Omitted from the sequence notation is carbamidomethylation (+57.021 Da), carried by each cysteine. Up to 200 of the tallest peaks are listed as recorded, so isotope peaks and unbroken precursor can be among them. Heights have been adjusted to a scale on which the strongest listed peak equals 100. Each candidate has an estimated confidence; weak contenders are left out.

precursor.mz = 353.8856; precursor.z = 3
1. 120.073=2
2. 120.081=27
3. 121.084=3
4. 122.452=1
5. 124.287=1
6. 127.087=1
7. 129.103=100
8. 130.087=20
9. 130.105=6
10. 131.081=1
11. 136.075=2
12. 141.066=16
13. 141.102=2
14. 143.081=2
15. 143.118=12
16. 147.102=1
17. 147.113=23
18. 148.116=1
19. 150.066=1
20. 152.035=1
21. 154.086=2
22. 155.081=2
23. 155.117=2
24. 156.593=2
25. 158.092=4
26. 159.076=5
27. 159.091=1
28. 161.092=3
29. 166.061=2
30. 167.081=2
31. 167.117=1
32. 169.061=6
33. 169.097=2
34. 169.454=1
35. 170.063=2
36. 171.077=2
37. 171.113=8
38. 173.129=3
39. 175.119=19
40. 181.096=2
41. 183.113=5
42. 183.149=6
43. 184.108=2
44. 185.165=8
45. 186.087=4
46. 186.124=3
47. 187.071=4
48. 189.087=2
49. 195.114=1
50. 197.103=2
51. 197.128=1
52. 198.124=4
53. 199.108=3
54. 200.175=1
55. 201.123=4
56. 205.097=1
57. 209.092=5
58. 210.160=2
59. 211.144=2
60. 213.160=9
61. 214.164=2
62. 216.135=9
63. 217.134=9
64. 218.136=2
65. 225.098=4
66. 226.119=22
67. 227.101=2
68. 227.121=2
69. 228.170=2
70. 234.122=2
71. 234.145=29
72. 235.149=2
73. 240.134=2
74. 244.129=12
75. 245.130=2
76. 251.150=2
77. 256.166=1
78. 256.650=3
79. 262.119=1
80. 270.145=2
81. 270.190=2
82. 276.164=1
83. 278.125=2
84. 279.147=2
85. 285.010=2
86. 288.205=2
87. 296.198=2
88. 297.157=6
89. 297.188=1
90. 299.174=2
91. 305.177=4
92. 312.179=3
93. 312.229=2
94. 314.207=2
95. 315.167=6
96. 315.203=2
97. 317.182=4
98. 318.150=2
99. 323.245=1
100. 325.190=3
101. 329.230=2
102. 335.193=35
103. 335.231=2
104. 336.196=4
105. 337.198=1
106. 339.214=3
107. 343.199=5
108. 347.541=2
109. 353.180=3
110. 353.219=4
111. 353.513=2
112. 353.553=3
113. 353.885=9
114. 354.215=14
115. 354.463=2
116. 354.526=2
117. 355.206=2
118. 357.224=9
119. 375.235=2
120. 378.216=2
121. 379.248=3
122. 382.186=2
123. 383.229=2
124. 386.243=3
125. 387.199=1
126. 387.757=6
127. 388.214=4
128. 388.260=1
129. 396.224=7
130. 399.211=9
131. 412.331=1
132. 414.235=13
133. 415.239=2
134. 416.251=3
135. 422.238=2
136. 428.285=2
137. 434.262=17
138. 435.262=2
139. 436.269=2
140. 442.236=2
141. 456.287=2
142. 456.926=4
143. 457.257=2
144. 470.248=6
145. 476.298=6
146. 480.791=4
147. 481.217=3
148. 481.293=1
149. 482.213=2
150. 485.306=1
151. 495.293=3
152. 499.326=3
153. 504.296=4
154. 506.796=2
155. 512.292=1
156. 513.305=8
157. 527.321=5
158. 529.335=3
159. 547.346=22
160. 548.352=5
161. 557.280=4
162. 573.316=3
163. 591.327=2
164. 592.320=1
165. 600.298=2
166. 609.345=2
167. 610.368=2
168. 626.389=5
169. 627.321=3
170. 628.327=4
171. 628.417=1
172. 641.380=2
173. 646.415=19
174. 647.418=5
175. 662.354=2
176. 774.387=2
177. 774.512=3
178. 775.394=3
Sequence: VADKVIVTSK
Probability: 99%
Runners-up: none
PTMs: none
Elemental formula: C47H86N12O15
Calculated mass: 1058.6336 Da
Precursor error: +1.3 ppm
Explained intensity: 49%
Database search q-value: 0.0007
Specificity: one end was not made by the enzyme
Order not fixed by the main ion series: none
Identified fragments: {"129.103": "y1-H2O", "130.087": "y1-NH3", "130.105": "y1-H2O M+1", "143.118": "a2", "147.113": "y1", "148.116": "y1 M+1", "171.113": "b2", "199.108": "b4-NH3^2+", "216.135": "y2-H2O", "234.145": "y2", "235.149": "y2 M+1", "296.198": "int(IVT-H2O)", "312.229": "int(VIV)", "314.207": "int(IVT)", "315.167": "int(ADK)", "317.182": "y3-H2O", "335.193": "y3", "336.196": "y3 M+1", "337.198": "y3 M+2", "343.199": "int(DKV)", "353.885": "precursor^3+", "379.248": "y7-NH3^2+", "386.243": "a4", "387.757": "y7^2+", "388.260": "y7^2+ M+1", "396.224": "b4-H2O", "414.235": "b4", "415.239": "b4 M+1", "416.251": "y4-H2O", "434.262": "y4", "435.262": "y4 M+1", "480.791": "y9^2+", "481.293": "y9^2+ M+1", "485.306": "a5", "495.293": "b5-H2O", "513.305": "b5", "529.335": "y5-H2O", "547.346": "y5", "548.352": "y5 M+1", "626.389": "b6", "646.415": "y6", "647.418": "y6 M+1", "774.512": "y7"}

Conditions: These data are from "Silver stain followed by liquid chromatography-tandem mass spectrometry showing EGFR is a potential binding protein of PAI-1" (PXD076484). Sample organism: Homo sapiens. The protease used was trypsin. Acquisition details: instrument Q Exactive Plus, fragmentation HCD.